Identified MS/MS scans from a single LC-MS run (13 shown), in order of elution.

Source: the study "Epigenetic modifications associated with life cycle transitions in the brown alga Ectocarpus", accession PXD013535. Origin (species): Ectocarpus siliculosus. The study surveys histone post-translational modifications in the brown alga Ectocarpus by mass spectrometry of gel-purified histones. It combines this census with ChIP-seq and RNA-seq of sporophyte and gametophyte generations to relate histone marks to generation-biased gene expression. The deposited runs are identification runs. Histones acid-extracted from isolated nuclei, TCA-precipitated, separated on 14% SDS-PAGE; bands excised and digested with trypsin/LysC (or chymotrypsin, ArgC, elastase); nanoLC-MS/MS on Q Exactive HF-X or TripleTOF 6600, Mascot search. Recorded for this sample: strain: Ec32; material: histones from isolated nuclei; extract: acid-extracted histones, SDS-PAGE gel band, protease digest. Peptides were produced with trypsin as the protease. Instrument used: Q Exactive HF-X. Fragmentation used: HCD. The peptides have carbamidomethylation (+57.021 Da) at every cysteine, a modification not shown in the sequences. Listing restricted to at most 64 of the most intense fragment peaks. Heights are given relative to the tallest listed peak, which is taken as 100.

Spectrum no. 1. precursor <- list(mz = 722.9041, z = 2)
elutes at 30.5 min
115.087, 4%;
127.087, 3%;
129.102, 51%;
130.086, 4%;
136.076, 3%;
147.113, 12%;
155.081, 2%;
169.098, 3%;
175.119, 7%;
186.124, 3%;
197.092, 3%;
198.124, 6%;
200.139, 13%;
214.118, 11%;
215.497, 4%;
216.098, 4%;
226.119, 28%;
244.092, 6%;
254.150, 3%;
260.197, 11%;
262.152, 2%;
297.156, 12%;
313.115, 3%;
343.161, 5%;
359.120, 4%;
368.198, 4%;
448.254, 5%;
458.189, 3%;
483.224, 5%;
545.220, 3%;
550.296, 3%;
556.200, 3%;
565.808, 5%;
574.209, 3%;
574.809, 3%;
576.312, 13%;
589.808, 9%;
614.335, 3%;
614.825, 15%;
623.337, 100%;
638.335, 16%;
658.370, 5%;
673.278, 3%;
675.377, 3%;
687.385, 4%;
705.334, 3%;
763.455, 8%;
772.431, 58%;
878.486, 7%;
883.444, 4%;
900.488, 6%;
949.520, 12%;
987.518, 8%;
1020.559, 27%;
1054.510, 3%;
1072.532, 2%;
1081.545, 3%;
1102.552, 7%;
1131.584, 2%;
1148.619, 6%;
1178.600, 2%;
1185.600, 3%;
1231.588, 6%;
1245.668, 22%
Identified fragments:
147.113 → y(1)
260.197 → y(2)
763.455 → y(7)
878.486 → y(8)
949.520 → y(9)
1020.559 → y(10)
1148.619 → y(11)
574.809 → y(11)++
1245.668 → y(12)
623.337 → y(12)++
687.385 → y(13)++
200.139 → b(2)
1072.532 → b(11)
1185.600 → b(12)
129.102 → y(1)-H2O
130.086 → y(1)-NH3
1131.584 → y(11)-NH3
565.808 → y(11)-H2O++
614.335 → y(12)-H2O++
614.825 → y(12)-NH3++
550.296 → b(6)-NH3
1054.510 → b(11)-H2O
198.124 → PQ-CO internal
226.119 → PQ internal
297.156 → PQA internal
Peptide matches:
1. AKPQAADTTSTILK (confidence 0.99)
Molecular formula: C62H109N17O22

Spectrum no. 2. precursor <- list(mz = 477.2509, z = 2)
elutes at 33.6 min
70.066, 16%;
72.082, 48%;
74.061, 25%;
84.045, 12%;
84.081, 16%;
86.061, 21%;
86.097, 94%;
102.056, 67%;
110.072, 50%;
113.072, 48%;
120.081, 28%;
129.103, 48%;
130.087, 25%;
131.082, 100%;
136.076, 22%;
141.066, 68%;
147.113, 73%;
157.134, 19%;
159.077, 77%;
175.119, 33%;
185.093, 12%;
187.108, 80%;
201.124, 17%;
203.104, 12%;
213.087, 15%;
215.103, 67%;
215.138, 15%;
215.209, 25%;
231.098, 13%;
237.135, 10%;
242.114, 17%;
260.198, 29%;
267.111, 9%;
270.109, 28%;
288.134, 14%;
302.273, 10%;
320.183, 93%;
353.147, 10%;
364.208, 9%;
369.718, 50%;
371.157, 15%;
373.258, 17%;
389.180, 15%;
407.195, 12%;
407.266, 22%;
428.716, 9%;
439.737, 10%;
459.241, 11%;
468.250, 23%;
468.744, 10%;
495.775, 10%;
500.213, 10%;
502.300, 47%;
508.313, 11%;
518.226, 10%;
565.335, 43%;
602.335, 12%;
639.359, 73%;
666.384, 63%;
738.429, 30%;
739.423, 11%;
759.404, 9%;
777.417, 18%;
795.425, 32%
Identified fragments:
147.113 → y(1)
260.198 → y(2)
407.266 → y(3)
508.313 → y(4)
565.335 → y(5)
666.384 → y(6)
795.425 → y(7)
159.077 → b(2)
129.103 → y(1)-H2O
130.087 → y(1)-NH3
777.417 → y(7)-H2O
439.737 → y(8)-H2O++
141.066 → b(2)-H2O
270.109 → b(3)-H2O
371.157 → b(4)-H2O
131.082 → a(2)
468.250 → p-H2O++
407.195 → TGTF internal
74.061 → immonium T
84.045 → immonium E-H2O
84.081 → immonium K-NH3
86.097 → immonium L/I
102.056 → immonium E
120.081 → immonium F
Peptide matches:
1. GTETGTFIK (confidence 0.99)
Molecular formula: C42H68N10O15
Further peaks fit a co-eluting peptide: DVVHEVVR, 2+, precursor 476.76. Ions: y(1) 175.119, b(2) 215.103, y(3) 373.258, y(4) 502.300, y(5) 639.359, y(6) 738.429

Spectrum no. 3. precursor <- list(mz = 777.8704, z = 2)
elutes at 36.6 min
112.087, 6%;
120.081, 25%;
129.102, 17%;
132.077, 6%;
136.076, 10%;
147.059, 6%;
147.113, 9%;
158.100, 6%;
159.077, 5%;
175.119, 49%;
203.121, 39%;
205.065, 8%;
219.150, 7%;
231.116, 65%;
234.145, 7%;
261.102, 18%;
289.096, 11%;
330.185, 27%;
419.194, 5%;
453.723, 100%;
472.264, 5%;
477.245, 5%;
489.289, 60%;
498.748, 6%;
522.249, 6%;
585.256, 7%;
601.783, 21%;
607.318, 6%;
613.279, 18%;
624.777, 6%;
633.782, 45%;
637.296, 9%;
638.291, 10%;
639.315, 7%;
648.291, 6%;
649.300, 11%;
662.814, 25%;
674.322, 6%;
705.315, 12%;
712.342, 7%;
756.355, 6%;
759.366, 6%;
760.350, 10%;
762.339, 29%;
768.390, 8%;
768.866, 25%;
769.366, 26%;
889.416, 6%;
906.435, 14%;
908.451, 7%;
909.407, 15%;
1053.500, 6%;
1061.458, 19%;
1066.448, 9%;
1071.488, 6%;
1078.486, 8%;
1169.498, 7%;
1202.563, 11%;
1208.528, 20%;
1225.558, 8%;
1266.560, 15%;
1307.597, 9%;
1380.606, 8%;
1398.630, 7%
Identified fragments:
175.119 → y(1)
489.289 → y(4)
906.435 → y(8)
453.723 → y(8)++
1078.486 → y(10)
1225.558 → y(11)
613.279 → y(11)++
662.814 → y(12)++
712.342 → y(13)++
231.116 → b(2)
330.185 → b(3)
477.245 → b(4)
649.300 → b(6)
1066.448 → b(10)
1380.606 → b(13)
472.264 → y(4)-NH3
674.322 → y(6)-NH3
889.416 → y(8)-NH3
1061.458 → y(10)-NH3
1208.528 → y(11)-NH3
1307.597 → y(12)-NH3
203.121 → a(2)
768.866 → p-H2O++
769.366 → p-NH3++
159.077 → TG internal
419.194 → VFGD internal
112.087 → immonium R-NH3
120.081 → immonium F
Peptide matches:
1. MVVFGDSQSDTGRR (confidence 0.99)
Molecular formula: C63H103N21O23S

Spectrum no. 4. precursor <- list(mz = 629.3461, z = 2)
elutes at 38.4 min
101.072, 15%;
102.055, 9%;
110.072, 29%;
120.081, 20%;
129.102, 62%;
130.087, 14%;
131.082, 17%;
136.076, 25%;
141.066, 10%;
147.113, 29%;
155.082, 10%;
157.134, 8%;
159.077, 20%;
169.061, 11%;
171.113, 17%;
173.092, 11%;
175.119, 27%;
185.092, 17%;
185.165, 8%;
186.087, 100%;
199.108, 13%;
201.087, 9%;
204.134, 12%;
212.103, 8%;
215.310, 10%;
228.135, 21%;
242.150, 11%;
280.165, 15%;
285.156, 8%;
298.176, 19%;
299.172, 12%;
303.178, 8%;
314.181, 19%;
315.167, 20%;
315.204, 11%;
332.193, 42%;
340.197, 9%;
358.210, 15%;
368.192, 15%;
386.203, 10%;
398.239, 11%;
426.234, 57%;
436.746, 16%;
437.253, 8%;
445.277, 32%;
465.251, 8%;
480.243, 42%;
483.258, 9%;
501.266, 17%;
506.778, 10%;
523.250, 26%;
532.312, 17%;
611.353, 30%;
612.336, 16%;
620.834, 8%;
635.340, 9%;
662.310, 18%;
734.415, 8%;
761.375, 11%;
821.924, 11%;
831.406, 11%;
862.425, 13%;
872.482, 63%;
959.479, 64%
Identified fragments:
175.119 → y(1)
872.482 → y(8)
436.746 → y(8)++
228.135 → b(3)
285.156 → b(4)
386.203 → b(5)
483.258 → b(6)
506.778 → y(10)-H2O++
368.192 → b(5)-H2O
358.210 → a(5)
620.834 → p-NH3++
Peptide matches:
1. GGLGTPTTTTPVR (confidence 0.90)
Molecular formula: C53H92N16O19

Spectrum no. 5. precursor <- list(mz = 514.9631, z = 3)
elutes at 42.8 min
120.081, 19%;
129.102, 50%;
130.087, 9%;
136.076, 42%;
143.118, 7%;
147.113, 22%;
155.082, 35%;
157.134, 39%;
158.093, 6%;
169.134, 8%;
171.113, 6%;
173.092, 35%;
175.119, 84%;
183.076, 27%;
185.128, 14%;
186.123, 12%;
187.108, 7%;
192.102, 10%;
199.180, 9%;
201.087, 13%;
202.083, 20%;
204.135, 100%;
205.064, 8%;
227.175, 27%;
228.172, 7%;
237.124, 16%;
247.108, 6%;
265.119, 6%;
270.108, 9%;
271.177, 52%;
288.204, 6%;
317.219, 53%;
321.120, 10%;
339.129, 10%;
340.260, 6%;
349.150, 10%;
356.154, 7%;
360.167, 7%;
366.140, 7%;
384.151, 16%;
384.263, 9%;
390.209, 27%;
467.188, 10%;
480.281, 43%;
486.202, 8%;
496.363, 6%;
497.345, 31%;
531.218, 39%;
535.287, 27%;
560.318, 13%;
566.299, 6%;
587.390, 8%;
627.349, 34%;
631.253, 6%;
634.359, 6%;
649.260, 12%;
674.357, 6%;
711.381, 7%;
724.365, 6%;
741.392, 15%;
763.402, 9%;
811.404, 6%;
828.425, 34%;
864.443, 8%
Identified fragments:
175.119 → y(1)
390.209 → y(3)
560.318 → y(5)
674.357 → y(6)
566.299 → y(10)++
185.128 → b(2)
158.093 → y(1)-NH3
157.134 → a(2)
120.081 → immonium F
Peptide matches:
1. AIVKPVFNNGISQR (confidence 0.90)
Molecular formula: C69H115N21O19
Further peaks fit a co-eluting peptide: YTEVPFGSK, 2+, precursor 514.26. Ions: y(1) 147.113, b(2) 265.119, y(5) 535.287, y(6) 634.359, y(7) 763.402, y(8) 864.443

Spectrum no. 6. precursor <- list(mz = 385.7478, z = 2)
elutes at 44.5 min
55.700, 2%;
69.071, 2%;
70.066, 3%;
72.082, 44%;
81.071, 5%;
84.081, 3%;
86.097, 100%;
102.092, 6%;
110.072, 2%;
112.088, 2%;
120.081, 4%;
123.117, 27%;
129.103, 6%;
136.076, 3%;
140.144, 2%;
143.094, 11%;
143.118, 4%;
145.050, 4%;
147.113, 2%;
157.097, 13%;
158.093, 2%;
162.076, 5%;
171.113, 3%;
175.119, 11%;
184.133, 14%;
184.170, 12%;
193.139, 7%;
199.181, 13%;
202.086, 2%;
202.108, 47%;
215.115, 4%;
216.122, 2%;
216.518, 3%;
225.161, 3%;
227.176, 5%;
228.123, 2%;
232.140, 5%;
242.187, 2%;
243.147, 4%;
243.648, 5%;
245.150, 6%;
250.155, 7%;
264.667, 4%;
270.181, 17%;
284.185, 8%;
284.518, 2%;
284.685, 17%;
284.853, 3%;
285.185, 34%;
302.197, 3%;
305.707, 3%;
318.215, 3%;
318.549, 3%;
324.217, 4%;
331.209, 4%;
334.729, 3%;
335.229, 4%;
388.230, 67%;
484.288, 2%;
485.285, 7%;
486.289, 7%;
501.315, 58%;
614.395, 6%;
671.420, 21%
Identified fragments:
175.119 → y(1)
232.140 → y(2)
331.209 → y(3)
388.230 → y(4)
501.315 → y(5)
614.395 → y(6)
671.420 → y(7)
157.097 → b(2)
270.181 → b(3)
158.093 → y(1)-NH3
215.115 → y(2)-NH3
484.288 → y(5)-NH3
129.103 → a(2)
242.187 → a(3)
143.118 → GI-CO internal
171.113 → GI internal
199.181 → II-CO internal
227.176 → II internal
72.082 → immonium V
86.097 → immonium L/I
112.088 → immonium R-NH3
Peptide matches:
1. VGIIGVGR (confidence 0.99)
Molecular formula: C34H63N11O9

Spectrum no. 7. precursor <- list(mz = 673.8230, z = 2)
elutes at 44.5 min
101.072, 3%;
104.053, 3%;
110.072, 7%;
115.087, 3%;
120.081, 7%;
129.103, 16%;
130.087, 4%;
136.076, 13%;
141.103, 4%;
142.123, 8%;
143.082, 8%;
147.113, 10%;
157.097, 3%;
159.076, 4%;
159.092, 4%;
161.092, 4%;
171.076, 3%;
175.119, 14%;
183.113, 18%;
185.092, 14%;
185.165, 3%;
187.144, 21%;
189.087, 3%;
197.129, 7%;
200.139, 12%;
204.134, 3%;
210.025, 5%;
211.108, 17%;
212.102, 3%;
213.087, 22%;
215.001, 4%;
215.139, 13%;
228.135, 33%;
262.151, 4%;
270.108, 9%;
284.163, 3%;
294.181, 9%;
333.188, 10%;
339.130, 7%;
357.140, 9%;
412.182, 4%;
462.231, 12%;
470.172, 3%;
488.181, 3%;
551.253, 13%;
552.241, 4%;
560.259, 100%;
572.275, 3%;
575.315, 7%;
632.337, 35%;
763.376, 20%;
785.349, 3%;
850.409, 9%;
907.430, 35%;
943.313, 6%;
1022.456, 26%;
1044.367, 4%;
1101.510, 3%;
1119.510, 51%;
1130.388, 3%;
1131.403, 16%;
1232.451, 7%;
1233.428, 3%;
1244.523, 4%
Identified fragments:
175.119 → y(1)
262.151 → y(2)
333.188 → y(3)
462.231 → y(4)
575.315 → y(5)
632.337 → y(6)
763.376 → y(7)
850.409 → y(8)
907.430 → y(9)
1022.456 → y(10)
1119.510 → y(11)
560.259 → y(11)++
228.135 → b(2)
1101.510 → y(11)-H2O
551.253 → y(11)-H2O++
211.108 → b(2)-NH3
200.139 → a(2)
159.076 → AS internal
185.092 → PD-CO internal
212.102 → NP internal
213.087 → PD internal
270.108 → PDG internal
357.140 → PDGS internal
488.181 → PDGSM internal
104.053 → immonium M
Peptide matches:
1. LNPDGSMGLEASR (confidence 0.99)
Molecular formula: C54H91N17O21S

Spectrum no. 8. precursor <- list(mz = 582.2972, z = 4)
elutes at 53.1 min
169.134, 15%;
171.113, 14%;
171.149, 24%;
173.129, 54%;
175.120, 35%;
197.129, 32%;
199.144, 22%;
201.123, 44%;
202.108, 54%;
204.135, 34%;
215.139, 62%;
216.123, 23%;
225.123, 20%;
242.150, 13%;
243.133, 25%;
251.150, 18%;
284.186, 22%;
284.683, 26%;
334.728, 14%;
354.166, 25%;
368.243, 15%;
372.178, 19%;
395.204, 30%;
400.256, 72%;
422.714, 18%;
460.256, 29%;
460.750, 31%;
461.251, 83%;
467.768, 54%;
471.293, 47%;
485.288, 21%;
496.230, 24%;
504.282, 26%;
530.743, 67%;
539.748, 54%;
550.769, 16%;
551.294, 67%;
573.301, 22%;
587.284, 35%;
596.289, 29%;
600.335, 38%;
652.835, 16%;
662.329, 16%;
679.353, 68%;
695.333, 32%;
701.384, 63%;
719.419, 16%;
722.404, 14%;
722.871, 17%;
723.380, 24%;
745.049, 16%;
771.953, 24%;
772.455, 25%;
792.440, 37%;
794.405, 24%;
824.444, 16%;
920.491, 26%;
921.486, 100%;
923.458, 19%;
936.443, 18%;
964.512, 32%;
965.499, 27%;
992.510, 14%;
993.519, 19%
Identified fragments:
204.135 → y(2)
400.256 → y(4)
471.293 → y(5)
600.335 → y(6)
701.384 → y(7)
251.150 → b(2)
422.714 → b(7)++
496.230 → b(8)++
539.748 → b(9)++
596.289 → b(10)++
652.835 → b(11)++
530.743 → b(9)-H2O++
587.284 → b(10)-H2O++
Peptide matches:
1. HLGHHYVM[Oxidation]SLLTGYTEAPVGK (confidence 0.99)
Molecular formula: C105H160N28O30S

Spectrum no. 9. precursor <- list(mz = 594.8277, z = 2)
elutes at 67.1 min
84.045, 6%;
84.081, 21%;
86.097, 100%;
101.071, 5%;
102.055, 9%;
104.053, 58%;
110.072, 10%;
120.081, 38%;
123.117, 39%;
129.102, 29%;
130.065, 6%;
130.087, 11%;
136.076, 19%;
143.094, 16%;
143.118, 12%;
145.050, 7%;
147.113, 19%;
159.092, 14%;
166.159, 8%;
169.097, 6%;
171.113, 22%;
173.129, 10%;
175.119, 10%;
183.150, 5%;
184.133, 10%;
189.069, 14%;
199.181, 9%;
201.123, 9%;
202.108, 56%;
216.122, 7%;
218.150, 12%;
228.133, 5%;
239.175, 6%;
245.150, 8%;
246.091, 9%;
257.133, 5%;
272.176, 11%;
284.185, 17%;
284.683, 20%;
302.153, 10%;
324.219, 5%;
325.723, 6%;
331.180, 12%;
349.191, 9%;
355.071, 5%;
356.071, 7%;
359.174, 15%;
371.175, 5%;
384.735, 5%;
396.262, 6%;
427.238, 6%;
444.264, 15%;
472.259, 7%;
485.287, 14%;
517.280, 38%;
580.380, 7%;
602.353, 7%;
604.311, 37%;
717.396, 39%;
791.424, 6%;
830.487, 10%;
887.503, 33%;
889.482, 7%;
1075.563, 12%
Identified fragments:
147.113 → y(1)
218.150 → y(2)
349.191 → y(3)
517.280 → y(5)
604.311 → y(6)
717.396 → y(7)
830.487 → y(8)
887.503 → y(9)
1075.563 → y(11)
171.113 → b(2)
302.153 → b(3)
359.174 → b(4)
472.259 → b(5)
129.102 → y(1)-H2O
130.087 → y(1)-NH3
201.123 → y(2)-NH3
331.180 → y(3)-H2O
143.118 → a(2)
444.264 → a(5)
169.097 → PA internal
189.069 → GM internal
246.091 → GMG internal
371.175 → PAMA internal
84.081 → immonium K-NH3
86.097 → immonium L/I
104.053 → immonium M
Peptide matches:
1. LGMGLLSPAMAK (confidence 0.99)
Molecular formula: C52H93N13O14S2

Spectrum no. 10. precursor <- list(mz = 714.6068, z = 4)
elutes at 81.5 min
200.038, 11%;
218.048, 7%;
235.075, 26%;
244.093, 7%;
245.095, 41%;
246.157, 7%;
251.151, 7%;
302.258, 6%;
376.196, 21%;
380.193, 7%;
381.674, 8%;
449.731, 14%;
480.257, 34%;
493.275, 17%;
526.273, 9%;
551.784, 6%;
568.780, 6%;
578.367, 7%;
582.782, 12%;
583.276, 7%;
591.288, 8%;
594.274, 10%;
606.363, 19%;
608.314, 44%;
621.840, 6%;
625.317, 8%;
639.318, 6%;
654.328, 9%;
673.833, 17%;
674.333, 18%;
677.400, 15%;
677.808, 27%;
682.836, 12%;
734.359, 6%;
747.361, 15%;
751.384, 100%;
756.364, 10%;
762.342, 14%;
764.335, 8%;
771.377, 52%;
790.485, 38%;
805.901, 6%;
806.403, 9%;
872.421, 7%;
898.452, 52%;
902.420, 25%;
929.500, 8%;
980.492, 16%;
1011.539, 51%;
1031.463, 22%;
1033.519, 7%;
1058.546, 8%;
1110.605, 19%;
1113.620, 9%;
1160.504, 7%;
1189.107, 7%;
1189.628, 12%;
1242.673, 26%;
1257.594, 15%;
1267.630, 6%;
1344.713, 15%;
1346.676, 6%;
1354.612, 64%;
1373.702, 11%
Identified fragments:
526.273 → y(4)
654.328 → y(5)
751.384 → y(6)
376.196 → y(6)++
898.452 → y(7)
449.731 → y(7)++
1011.539 → y(8)
1110.605 → y(9)
1344.713 → y(11)
929.500 → y(16)++
235.075 → b(2)
756.364 → b(14)++
734.359 → y(6)-NH3
747.361 → b(14)-H2O++
Peptide matches:
1. SM[Oxidation]PM[Oxidation]PPSHTPVGFLSFVIFPQHVDR (confidence 0.90)
Molecular formula: C131H195N33O35S2
Further peaks fit a co-eluting peptide: ALLELHLPPEEMYQSFAR, 3+, precursor 715.37. Ions: y(2) 246.157, y(4) 480.257, y(5) 608.314, b(6) 677.400, y(6) 771.377, b(7) 790.485, y(7) 902.420, y(8) 1031.463, y(9) 1160.504, b(11) 1242.673, y(11) 1354.612

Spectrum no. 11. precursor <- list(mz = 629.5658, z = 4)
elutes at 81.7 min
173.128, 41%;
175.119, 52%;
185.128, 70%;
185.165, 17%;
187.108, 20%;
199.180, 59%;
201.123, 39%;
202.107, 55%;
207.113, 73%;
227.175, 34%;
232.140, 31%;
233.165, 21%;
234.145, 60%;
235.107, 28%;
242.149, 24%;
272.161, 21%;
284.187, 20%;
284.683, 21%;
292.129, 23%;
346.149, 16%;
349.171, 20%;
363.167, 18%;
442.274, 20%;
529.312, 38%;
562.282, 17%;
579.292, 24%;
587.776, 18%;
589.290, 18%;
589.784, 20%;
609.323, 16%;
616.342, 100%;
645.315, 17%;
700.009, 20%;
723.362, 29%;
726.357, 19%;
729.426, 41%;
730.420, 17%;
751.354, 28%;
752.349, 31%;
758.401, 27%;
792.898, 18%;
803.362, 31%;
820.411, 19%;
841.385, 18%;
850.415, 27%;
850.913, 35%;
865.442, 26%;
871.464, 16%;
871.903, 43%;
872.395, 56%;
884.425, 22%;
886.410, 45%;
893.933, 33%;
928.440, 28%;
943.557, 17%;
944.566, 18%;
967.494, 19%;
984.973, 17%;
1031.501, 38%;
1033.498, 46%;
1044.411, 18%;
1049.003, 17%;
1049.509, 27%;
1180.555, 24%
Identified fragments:
234.145 → y(2)
349.171 → y(3)
609.323 → y(5)
723.362 → y(6)
1033.498 → y(8)
1180.555 → y(9)
803.362 → y(14)++
871.903 → y(15)++
928.440 → y(16)++
984.973 → y(17)++
1049.003 → y(19)++
185.128 → b(2)
272.161 → b(3)
242.149 → GAL internal
292.129 → SFG internal
363.167 → ASFG internal
1049.509 → y(19)++ 13C
Peptide matches:
1. LASFGALIHGSSGHFFYNFLDSK (confidence 0.99)
Molecular formula: C119H167N29O32

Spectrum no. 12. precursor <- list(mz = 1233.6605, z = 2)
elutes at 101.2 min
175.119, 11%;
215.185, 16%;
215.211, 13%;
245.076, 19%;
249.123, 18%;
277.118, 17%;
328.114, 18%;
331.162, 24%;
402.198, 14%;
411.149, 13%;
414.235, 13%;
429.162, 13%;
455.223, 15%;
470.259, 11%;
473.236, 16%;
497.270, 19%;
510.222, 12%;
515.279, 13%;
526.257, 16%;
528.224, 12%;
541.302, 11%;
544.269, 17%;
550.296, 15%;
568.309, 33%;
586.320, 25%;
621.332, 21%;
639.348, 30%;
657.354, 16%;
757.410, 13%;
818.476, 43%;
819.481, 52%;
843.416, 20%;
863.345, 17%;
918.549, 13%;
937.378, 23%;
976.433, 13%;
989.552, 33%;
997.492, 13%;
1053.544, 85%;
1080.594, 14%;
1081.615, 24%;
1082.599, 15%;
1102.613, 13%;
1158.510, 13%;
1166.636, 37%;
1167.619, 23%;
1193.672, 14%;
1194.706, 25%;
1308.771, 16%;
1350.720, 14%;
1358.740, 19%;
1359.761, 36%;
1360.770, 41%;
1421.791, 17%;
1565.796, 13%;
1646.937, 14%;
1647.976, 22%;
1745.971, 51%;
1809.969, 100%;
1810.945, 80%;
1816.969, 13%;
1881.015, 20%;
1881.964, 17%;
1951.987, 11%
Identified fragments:
843.416 → y(6)
1053.544 → y(8)
1166.636 → y(9)
1421.791 → y(12)
1809.969 → y(16)
1881.015 → y(17)
331.162 → b(4)
515.279 → b(6)
586.320 → b(7)
657.354 → b(8)
989.552 → y(8)-CH4SO
1745.971 → y(16)-CH4SO
497.270 → b(6)-H2O
568.309 → b(7)-H2O
639.348 → b(8)-H2O
Peptide matches:
1. TTGAIAAAPFGSAAILPISWM[Oxidation]YIK (confidence 0.90)
Molecular formula: C116H180N26O31S

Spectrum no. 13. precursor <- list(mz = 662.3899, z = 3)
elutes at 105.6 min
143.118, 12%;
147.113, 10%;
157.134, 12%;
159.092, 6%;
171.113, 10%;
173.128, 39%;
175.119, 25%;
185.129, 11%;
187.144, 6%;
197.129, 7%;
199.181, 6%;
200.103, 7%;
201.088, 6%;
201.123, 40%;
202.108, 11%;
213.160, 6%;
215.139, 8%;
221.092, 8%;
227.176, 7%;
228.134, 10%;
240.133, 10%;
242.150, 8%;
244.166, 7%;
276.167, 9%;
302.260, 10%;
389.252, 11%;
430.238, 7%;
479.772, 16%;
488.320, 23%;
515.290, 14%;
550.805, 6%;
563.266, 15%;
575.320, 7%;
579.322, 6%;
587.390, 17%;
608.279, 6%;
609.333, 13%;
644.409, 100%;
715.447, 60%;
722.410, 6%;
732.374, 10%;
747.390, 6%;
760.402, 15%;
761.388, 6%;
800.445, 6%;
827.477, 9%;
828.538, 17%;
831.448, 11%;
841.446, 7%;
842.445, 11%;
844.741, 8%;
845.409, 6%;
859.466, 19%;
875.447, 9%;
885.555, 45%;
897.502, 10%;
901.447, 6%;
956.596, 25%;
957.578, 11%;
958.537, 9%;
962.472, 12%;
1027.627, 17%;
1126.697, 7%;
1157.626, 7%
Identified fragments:
175.119 → y(1)
276.167 → y(2)
389.252 → y(3)
488.320 → y(4)
587.390 → y(5)
644.409 → y(6)
715.447 → y(7)
828.538 → y(8)
885.555 → y(9)
956.596 → y(10)
1027.627 → y(11)
1126.697 → y(12)
201.123 → b(2)
575.320 → b(5)
760.402 → b(8)
859.466 → b(9)
958.537 → b(10)
1157.626 → b(13)
827.477 → y(18)-H2O++
842.445 → b(9)-NH3
173.128 → a(2)
143.118 → VA-CO internal
157.134 → LA-CO internal
171.113 → VA internal
185.129 → LA internal
187.144 → LT-CO internal
197.129 → LT-H2O internal
200.103 → AAG internal
213.160 → VI internal
215.139 → LT internal
228.134 → IN internal
242.150 → VAA internal
Peptide matches:
1. TVINFGAGVVAAGLAGVVLTR (confidence 0.99)
Molecular formula: C90H153N25O25